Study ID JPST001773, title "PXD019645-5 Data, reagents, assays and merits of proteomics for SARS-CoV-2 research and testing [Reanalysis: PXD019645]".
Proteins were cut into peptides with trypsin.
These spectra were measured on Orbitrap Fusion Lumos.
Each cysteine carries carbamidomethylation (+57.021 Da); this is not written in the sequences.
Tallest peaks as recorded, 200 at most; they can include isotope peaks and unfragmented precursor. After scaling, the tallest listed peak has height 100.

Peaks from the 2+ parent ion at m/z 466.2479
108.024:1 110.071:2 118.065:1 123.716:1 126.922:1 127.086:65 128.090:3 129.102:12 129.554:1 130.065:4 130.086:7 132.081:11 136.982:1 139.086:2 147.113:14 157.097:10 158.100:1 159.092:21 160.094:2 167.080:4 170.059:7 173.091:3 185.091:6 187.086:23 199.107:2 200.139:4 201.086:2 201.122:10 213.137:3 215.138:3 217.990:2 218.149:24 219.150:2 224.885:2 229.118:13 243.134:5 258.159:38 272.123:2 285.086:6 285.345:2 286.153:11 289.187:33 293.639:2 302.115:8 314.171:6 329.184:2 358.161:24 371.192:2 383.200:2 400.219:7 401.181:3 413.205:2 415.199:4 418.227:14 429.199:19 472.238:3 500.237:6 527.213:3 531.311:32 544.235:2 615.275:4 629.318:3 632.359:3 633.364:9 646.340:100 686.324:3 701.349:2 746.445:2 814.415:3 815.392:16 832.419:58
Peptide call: VWDLEAAK
Reliability: 99%
Calculated monoisotopic mass: 930.4811 Da | Share of listed intensity explained: 71% | Bonds covered: 7 of 7 | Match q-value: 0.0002 | Neutral mass: 930.481 Da | Stretches of unproven order: none
Fragment ions:
m/z 129.102: y1-H2O
m/z 130.086: y1-NH3
m/z 147.113: y1
m/z 159.092: imm W
m/z 160.094: imm W M+1
m/z 173.091: int(EA-CO)
m/z 200.139: y2-H2O
m/z 201.086: int(EA)
m/z 201.122: y2-NH3
m/z 215.138: int(LE-CO)
m/z 218.149: y2
m/z 219.150: y2 M+1
m/z 229.118: int(DL)
m/z 243.134: int(LE)
m/z 258.159: a2
m/z 272.123: int(EAA)
m/z 286.153: b2
m/z 289.187: y3
m/z 302.115: int(WD)
m/z 314.171: int(LEA)
m/z 358.161: int(DLE)
m/z 400.219: y4-H2O
m/z 401.181: b3
m/z 415.199: int(WDL)
m/z 418.227: y4
m/z 429.199: int(DLEA)
m/z 531.311: y5
m/z 544.235: int(WDLE)
m/z 629.318: y6-NH3
m/z 646.340: y6
m/z 814.415: y7-H2O
m/z 815.392: y7-NH3
m/z 832.419: y7